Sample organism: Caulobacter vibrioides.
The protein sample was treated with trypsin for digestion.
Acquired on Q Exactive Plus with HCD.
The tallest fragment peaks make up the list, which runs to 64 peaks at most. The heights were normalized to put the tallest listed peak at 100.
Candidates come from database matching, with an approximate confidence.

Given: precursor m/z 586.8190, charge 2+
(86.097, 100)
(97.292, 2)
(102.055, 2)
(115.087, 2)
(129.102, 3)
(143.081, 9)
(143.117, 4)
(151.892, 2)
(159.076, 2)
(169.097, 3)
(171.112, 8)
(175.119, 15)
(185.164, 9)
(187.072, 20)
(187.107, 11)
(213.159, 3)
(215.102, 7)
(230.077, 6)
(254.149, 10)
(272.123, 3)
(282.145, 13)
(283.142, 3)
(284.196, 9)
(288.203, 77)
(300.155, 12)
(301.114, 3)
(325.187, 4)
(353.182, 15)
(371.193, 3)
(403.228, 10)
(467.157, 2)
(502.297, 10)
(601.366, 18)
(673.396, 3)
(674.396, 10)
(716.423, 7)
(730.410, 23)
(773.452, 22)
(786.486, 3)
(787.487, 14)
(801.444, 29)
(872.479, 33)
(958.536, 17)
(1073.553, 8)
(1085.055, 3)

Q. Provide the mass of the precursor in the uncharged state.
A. 1171.623 Da, where the mass equals 2 times (m/z − 1.00728).

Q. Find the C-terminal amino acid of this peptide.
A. The residue is arginine (R).

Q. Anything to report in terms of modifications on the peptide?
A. Negative.

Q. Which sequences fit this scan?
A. VDGGAGSLLDLR [0.95]

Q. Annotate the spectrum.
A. 175.119 (y1); 288.203 (y2); 403.228 (y3); 716.423 (y6); 773.452 (y7); 958.536 (y10); 1073.553 (y11); 215.102 (b2); 272.123 (b3); 187.107 (a2); 230.077 (int. DGG); 301.114 (int. DGGA); 86.097 (immonium L/I)
Probably mixed in: EGIAAEVVDLR, 2+, precursor 586.32. Ions: 187.072 (b2); 300.155 (b3); 371.193 (b4); 502.297 (y4); 601.366 (y5); 730.410 (y6); 801.444 (y7); 872.479 (y8)